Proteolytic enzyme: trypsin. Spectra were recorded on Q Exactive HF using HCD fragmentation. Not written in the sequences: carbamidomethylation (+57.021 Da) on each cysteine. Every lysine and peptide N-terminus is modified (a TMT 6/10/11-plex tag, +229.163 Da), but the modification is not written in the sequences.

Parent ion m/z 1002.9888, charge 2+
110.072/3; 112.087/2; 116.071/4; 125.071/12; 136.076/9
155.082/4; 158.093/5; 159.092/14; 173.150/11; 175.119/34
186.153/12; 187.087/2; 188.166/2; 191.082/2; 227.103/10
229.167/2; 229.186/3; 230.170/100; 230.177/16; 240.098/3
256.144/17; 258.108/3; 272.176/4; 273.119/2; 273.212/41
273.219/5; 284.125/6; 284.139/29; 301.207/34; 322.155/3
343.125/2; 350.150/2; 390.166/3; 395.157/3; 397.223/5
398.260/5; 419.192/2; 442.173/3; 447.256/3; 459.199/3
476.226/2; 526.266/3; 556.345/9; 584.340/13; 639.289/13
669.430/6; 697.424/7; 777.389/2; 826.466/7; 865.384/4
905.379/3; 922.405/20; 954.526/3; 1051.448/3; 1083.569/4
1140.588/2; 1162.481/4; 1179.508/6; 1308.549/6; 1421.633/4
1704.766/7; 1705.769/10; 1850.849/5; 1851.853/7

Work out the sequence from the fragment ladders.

For the precursor at m/z 1002.9888 in charge state 2+, the neutral mass is 2003.963 Da.

y ions, from the C-terminus, starting at water plus a proton (19.018):
y1 175.119: +156.101 = R
y3 476.226: +301.107 = possibly D + W (order not shown)
y4 639.289: +163.063 = Y
y6 865.384: +226.095 = possibly E + P (order not shown)
y7 922.405: +57.021 = G
y8 1051.448: +129.043 = E
y9 1179.508: +128.060 = Q
y10 1308.549: +129.041 = E
y11 1421.633: +113.084 = L/I
y13 1704.766: +283.133 = possibly P + W (order not shown)
Subtracting the last y ion from MH+: 300.20 = A with the terminal +229.16

b ladder, starting at 1.007 for a proton, read from the N-terminus:
b1 301.207: +300.200 = A with the terminal +229.16
b2 398.260: +97.053 = P
b3 584.340: +186.080 = W
b4 697.424: +113.084 = L/I
b5 826.466: +129.042 = E
b6 954.526: +128.060 = Q
b7 1083.569: +129.043 = E
b8 1140.588: +57.019 = G

That gives APWLEQEG[gap 226.095]Y[gap 301.107]R; these steps do not settle the rest. L is written for L/I.

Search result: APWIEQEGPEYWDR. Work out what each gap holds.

PE weighs 226.095, for the gap of 226.095.
WD weighs 301.106, for the gap of 301.107.
Whole peptide: calculated 2003.958 Da, measured 2003.963.

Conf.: very strong
Fragment annotation:
112.087  immonium R-NH3
136.076  immonium Y
155.082  GP internal
158.093  y1-NH3
159.092  immonium W
175.119  y1
227.103  PE internal
230.170  whole tag
240.098  EQ-H2O internal
256.144  PW-CO internal
258.108  EQ internal
273.119  y2-NH3
273.212  a1
284.125  EGP internal
284.139  PW internal
301.207  b1
322.155  YW-CO internal
350.150  YW internal
390.166  PEY internal
397.223  PWI internal
398.260  b2
459.199  y3-NH3
476.226  y3
526.266  PWIE internal
556.345  a3
584.340  b3
639.289  y4
669.430  a4
697.424  b4
826.466  b5
865.384  y6
905.379  y7-NH3
922.405  y7
954.526  b6
1051.448  y8
1083.569  b7
1140.588  b8
1162.481  y9-NH3
1179.508  y9
1308.549  y10
1421.633  y11
1704.766  y13
1705.769  y13 isotope